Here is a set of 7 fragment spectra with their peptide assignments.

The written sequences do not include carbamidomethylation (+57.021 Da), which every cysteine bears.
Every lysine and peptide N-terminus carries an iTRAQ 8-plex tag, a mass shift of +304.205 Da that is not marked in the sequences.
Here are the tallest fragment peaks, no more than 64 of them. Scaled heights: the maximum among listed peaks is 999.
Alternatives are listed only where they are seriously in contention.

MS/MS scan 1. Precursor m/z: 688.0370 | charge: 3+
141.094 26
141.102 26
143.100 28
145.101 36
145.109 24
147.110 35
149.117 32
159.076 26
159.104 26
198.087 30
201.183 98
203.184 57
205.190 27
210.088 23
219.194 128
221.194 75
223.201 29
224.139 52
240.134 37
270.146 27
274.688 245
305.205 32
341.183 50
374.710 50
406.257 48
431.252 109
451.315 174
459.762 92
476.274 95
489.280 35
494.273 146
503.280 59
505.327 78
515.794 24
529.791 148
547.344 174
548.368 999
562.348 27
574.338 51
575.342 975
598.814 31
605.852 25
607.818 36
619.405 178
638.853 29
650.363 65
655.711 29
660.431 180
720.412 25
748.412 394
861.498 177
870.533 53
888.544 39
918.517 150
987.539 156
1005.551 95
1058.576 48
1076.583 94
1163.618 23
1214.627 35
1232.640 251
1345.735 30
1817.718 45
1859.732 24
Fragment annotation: 451.315 (y1), 548.368 (y2), 274.688 (y2++), 619.405 (y3), 406.257 (b1), 505.327 (b2), 562.348 (b3), 748.412 (b5), 861.498 (b6), 918.517 (b7), 1005.551 (b8), 1076.583 (b9), 1163.618 (b10), 888.544 (y6-H3PO4), 987.539 (b8-H2O), 1058.576 (b9-H2O), 1232.640 (b11-H3PO4), 720.412 (a5), 159.076 (internal-SA)
Top candidate: TVGGEIGSASS[Phospho]LAPK
Conf.: 85%
Alternative assignments: TVGGEIGSAS[Phospho]SLAPK (prob. 10%)
The peaks do not settle the modification site.

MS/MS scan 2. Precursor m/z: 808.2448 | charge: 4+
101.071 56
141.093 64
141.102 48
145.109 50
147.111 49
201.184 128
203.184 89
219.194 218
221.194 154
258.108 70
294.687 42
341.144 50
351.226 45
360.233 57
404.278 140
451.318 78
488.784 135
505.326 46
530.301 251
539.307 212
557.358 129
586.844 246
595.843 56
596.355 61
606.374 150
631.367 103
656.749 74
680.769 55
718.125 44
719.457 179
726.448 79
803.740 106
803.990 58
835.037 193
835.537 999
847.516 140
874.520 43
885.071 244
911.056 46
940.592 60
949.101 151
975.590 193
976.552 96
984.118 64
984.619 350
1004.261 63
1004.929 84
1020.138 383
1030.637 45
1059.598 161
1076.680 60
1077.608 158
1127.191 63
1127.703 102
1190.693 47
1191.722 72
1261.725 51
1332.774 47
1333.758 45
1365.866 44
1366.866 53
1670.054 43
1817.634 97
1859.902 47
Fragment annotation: 451.318 (y1), 1670.054 (y6), 835.537 (y6++), 557.358 (y6+++), 885.071 (y7++), 949.101 (y8++), 984.619 (y9++), 656.749 (y9+++), 1020.138 (y10++), 1076.680 (y11++), 718.125 (y11+++), 1127.191 (y12++), 1191.722 (y13++), 404.278 (b1), 505.326 (b2), 606.374 (b3), 719.457 (b4), 847.516 (b5), 976.552 (b6), 1077.608 (b7), 1190.693 (b8), 1261.725 (b9), 1332.774 (b10), 940.592 (y8-NH3++), 1059.598 (b7-H2O), 803.740 (p-NH3++++), 258.108 (internal-QE), 101.071 (immonium Q), 803.990 (p-NH3++++ 13C), 1127.703 (y12++ 13C), 1333.758 (b10 13C)
Top candidate: VTTLQETLAAQVPEKQKK as its M+1 isotope
Conf.: 99%

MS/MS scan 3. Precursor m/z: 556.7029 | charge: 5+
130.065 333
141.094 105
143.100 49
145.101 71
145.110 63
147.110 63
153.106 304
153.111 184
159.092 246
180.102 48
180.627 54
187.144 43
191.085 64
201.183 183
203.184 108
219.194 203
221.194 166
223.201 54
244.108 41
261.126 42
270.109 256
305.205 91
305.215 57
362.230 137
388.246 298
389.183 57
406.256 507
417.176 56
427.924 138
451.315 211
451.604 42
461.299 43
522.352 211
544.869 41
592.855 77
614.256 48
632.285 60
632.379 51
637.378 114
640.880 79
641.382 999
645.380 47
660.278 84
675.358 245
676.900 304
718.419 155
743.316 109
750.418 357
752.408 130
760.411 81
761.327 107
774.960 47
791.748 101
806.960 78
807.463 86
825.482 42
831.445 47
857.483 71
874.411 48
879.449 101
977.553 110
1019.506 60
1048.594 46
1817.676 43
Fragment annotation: 451.315 (y1), 522.352 (y2), 637.378 (y3), 752.408 (y4), 592.855 (y5++), 641.382 (y6++), 427.924 (y6+++), 676.900 (y7++), 451.604 (y7+++), 750.418 (y8++), 806.960 (y9++), 857.483 (y10++), 791.748 (y16+++), 406.256 (b1), 675.358 (b4), 879.449 (b6), 632.379 (y6-H2O++), 718.419 (y8-CH4SO++), 774.960 (y9-CH4SO++), 825.482 (y10-CH4SO++), 244.108 (internal-GW), 261.126 (internal-LM[Oxidation]), 270.109 (internal-PGD), 417.176 (internal-PGDF), 645.380 (internal-PKD), 660.278 (internal-PGDFGW), 760.411 (internal-PKDD), 831.445 (internal-PKDDA), 159.092 (immonium W), 305.215 (whole tag), 807.463 (y9++ 13C)
Top candidate: TPGDFGWTLM[Oxidation]APKDDAK as its M+1 isotope
Conf.: 99%

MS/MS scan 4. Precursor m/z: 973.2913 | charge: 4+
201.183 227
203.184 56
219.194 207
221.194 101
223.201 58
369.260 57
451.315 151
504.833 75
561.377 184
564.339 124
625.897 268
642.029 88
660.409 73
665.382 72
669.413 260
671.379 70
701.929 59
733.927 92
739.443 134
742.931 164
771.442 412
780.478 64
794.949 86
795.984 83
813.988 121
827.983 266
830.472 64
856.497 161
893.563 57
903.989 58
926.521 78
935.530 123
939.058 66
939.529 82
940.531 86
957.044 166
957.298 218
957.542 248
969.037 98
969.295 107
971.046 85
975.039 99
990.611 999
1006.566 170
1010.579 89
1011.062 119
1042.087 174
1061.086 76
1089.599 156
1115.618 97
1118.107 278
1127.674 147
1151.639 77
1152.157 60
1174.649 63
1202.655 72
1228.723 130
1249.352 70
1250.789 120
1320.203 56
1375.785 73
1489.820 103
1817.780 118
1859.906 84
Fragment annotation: 451.315 (y1), 780.478 (y4), 893.563 (y5), 990.611 (y6), 1127.674 (y7), 564.339 (y7++), 1228.723 (y8), 1375.785 (y9), 1489.820 (y10), 794.949 (y11++), 830.472 (y12++), 939.529 (y14++), 975.039 (y15++), 1061.086 (y17++), 1089.599 (y18++), 1118.107 (y19++), 1174.649 (y20++), 1320.203 (y23++), 369.260 (b1++), 504.833 (b4++), 561.377 (b5++), 1250.789 (b6), 625.897 (b6++), 669.413 (b7++), 742.931 (b8++), 771.442 (b9++), 827.983 (b10++), 856.497 (b11++), 935.530 (b13++), 971.046 (b14++), 1006.566 (b15++), 1042.087 (b16++), 1115.618 (b17++), 660.409 (b7-H2O++), 733.927 (b8-H2O++), 926.521 (b13-H2O++), 957.044 (p-CH4SO++++), 957.298 (p-CH4SO++++ 13C), 957.542 (p-CH4SO++++ 13C2)
Top candidate: KASLLESM[Oxidation]GLGGTAAAFAVNFTHPIETVK as its M+1 isotope
Conf.: 99%

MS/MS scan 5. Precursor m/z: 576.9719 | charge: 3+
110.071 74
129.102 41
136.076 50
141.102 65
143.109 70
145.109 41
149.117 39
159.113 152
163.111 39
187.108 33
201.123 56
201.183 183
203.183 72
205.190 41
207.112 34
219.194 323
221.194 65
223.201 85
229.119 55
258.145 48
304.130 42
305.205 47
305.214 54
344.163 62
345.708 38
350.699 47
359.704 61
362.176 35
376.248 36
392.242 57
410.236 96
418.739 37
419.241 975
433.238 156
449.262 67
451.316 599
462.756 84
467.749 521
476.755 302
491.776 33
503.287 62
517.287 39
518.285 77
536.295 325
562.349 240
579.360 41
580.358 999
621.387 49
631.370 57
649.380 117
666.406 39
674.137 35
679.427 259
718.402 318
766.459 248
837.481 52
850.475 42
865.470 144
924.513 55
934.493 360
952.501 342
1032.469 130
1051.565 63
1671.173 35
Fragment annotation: 451.316 (y1), 580.358 (y2), 679.427 (y3), 766.459 (y4), 392.242 (b1), 449.262 (b2), 536.295 (b3), 649.380 (b4), 562.349 (y2-H2O), 491.776 (y6-H3PO4++), 518.285 (b3-H2O), 631.370 (b4-H2O), 718.402 (b5-H3PO4), 865.470 (b6-H3PO4), 952.501 (b7-H3PO4), 1032.469 (b7-H2O), 1051.565 (b8-H3PO4), 621.387 (a4), 159.113 (internal-SV-CO), 187.108 (internal-SV), 201.123 (internal-SI), 229.119 (internal-VE), 258.145 (internal-GSI), 305.214 (whole tag)
Top candidate: SGSIS[Phospho]FSVEK
Conf.: 99%

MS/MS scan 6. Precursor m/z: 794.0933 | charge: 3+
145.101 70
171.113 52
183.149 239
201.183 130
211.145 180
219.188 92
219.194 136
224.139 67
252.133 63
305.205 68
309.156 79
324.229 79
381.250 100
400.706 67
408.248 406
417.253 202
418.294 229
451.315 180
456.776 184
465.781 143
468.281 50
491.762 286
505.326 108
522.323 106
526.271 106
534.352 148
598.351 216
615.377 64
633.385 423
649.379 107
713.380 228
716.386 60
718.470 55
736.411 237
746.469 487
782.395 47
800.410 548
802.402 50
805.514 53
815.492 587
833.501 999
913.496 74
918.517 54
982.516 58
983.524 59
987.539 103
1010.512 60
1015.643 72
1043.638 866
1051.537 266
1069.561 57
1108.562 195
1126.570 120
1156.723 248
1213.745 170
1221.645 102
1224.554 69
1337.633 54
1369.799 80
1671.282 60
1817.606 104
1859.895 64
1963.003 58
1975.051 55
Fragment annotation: 451.315 (y1), 598.351 (y2), 713.380 (y3), 800.410 (y4), 400.706 (y4++), 913.496 (y5), 1224.554 (y8), 1337.633 (y9), 418.294 (b1), 505.326 (b2), 633.385 (b3), 746.469 (b4), 833.501 (b5), 1043.638 (b7), 1156.723 (b8), 1213.745 (b9), 534.352 (y2-CH4SO), 649.379 (y3-CH4SO), 736.411 (y4-CH4SO), 782.395 (y4-H2O), 982.516 (y6-H3PO4), 491.762 (y6-H3PO4++), 1069.561 (y7-H3PO4), 1126.570 (y8-H3PO4), 615.377 (b3-H2O), 815.492 (b5-H2O), 1369.799 (b11-H3PO4), 718.470 (a4), 805.514 (a5), 1015.643 (a7), 171.113 (internal-LG), 183.149 (internal-PL-CO), 211.145 (internal-PL), 324.229 (internal-PLL), 381.250 (internal-PLLG), 468.281 (internal-PLLGS), 983.524 (y6-H3PO4 13C)
Top candidate: LSQLSPLLGSS[Phospho]LSDM[Oxidation]K
Conf.: 85%
Alternative assignments: LSQLSPLLGS[Phospho]SLSDM[Oxidation]K (prob. 10%)
The peaks do not settle the modification site.

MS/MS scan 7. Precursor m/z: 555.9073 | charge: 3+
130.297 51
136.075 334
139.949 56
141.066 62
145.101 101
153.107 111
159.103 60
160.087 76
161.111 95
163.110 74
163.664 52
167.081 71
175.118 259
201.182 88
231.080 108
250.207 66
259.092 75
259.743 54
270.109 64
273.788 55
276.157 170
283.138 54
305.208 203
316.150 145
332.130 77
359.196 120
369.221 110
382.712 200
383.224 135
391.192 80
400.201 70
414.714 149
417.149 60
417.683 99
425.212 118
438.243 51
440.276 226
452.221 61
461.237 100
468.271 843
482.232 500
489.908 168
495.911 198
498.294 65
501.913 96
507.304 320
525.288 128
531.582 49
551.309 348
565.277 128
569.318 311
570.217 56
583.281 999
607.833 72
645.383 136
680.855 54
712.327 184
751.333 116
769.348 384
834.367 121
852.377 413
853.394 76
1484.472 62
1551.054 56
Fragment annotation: 175.118 (y1), 425.212 (y3), 482.232 (y4), 583.281 (y5), 712.327 (y6), 769.348 (y7), 468.271 (b1), 569.318 (b2), 565.277 (y5-H2O), 283.138 (y5-H2O++), 751.333 (y7-H2O), 852.377 (y8-H3PO4), 551.309 (b2-H2O), 440.276 (a1), 136.075 (immonium Y), 305.208 (whole tag), 853.394 (y8-H3PO4 13C)
Top candidate: YTM[Oxidation]T[Phospho]GETGSYR
Conf.: 85%
Alternative assignments: YT[Phospho]M[Oxidation]TGETGSYR (prob. 15%)
The peaks do not settle the modification site.

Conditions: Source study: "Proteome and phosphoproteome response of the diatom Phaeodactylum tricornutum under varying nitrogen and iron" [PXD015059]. Species sampled: Phaeodactylum tricornutum. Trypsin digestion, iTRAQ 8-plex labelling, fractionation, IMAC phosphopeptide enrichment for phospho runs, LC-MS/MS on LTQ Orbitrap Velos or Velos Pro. Data acquired on LTQ Orbitrap Velos.